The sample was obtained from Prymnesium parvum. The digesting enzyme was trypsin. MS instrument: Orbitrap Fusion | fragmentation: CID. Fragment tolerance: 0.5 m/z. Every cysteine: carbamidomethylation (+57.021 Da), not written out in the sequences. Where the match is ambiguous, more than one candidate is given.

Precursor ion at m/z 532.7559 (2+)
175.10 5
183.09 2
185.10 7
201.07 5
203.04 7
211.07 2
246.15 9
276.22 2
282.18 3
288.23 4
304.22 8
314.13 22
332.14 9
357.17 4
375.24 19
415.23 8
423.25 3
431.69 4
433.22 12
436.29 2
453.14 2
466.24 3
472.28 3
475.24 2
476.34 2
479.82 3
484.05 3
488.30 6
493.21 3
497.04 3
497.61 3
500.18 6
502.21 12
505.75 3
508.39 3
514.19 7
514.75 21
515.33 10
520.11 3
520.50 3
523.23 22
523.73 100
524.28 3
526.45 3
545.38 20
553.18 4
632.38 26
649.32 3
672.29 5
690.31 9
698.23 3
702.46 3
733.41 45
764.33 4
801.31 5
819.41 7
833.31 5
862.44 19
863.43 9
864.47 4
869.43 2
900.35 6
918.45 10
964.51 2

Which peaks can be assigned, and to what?
523.73: parent-H2O++
733.41: y7
632.38: y6
314.13: b3-H2O
545.38: y5
375.24: y3
862.44: y8
433.22: b4
502.21: b5-H2O
918.45: b9
246.15: y2
332.14: b3
863.43: y8 iso1
690.31: b7
304.22: a3
415.23: b4-H2O
203.04: b2
185.10: b2-H2O
819.41: b8
488.30: y4
900.35: b9-H2O
175.10: a2
672.29: b7-H2O
801.31: b8-H2O
520.11: b5
475.24: y9++

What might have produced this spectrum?
DSETSGLEVK - firm, 99%

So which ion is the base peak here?
The m/z 523.73 peak is parent-H2O++, meaning the whole peptide after loss of water.

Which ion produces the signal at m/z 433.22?
Identity of m/z 433.22: b4 - the first 4 residues (DSET), charge 1+.